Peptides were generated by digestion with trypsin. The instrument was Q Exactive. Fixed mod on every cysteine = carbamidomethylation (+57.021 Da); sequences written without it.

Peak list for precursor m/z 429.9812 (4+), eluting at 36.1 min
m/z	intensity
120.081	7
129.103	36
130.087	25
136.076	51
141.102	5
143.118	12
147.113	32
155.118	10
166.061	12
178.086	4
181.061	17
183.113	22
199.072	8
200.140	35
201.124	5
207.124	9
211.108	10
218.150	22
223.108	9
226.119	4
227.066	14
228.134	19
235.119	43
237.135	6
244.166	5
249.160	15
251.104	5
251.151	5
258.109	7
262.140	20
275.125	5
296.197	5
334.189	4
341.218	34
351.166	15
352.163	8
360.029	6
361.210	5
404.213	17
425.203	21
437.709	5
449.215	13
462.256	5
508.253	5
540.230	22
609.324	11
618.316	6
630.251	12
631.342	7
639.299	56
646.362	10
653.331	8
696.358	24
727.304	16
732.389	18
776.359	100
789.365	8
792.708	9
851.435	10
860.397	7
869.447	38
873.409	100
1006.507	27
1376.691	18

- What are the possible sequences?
  LNIAADIHHTNIGEAK (confident, 99%)

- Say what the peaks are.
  [(869.447, "y8"), (129.103, "y1-H2O"), (200.140, "a2"), (341.218, "b3"), (147.113, "y1"), (1006.507, "y9"), (130.087, "y1-NH3"), (218.150, "y2"), (228.134, "b2"), (732.389, "y7"), (1376.691, "y13"), (404.213, "y4"), (851.435, "y8-H2O"), (211.108, "b2-NH3"), (653.331, "y12²⁺"), (258.109, "int(AAD)"), (631.342, "y6"), (201.124, "y2-NH3")]

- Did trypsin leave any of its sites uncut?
  Zero.

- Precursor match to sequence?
  Against the calculated m/z of 429.9811, the error is +0.1 ppm.

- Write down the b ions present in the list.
  b2 and b3.